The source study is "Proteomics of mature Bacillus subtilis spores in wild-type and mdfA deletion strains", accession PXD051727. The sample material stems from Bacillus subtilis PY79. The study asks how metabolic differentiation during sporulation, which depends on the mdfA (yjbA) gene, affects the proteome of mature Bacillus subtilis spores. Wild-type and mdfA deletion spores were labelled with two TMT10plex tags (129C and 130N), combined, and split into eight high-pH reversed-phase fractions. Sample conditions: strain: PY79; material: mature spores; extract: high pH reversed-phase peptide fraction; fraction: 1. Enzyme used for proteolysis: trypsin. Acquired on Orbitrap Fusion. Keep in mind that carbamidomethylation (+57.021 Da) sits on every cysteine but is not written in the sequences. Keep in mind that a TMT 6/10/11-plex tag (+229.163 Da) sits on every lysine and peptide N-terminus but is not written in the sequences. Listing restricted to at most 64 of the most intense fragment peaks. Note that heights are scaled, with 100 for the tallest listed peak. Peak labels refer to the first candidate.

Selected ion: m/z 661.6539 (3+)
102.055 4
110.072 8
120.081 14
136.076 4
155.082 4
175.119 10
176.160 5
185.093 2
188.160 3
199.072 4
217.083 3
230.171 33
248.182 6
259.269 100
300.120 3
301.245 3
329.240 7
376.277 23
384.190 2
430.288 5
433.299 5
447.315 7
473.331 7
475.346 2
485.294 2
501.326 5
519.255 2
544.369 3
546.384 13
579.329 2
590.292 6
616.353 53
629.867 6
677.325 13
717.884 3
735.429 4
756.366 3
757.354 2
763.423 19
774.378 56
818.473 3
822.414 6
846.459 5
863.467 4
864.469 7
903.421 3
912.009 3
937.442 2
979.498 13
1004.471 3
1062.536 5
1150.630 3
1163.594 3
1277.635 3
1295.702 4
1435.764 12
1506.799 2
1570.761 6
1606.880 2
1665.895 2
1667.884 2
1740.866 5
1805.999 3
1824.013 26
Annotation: 175.119 (y1); 519.255 (y4); 590.292 (y5); 677.325 (y6); 774.378 (y7); 903.421 (y8); 1004.471 (y9); 329.240 (b1); 430.288 (b2); 501.326 (b3); 616.353 (b4); 763.423 (b5); 864.469 (b6); 979.498 (b7); 756.366 (y7-H2O); 757.354 (y7-NH3); 846.459 (b6-H2O); 1062.536 (b8-H2O); 301.245 (a1); 473.331 (a3); 735.429 (a5); 185.093 (internal-PS); 199.072 (internal-TD-H2O); 217.083 (internal-TD); 384.190 (internal-PSAQ); 102.055 (imm E); 120.081 (imm F); 230.171 (cleaved tag)
Rank 1: VTADFTDTEPSAQSER (0.99)
Monoisotopic mass: 1981.9432 Da
Precursor error: -1.7 ppm
Bonds covered: 13 of 15
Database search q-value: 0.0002
Source protein: Putative methyltransferase YqeM (yqeM, P54458)
Protein positions: 219-234
Protein's organism: Bacillus subtilis
Residues whose order the peaks leave open: Q13-E15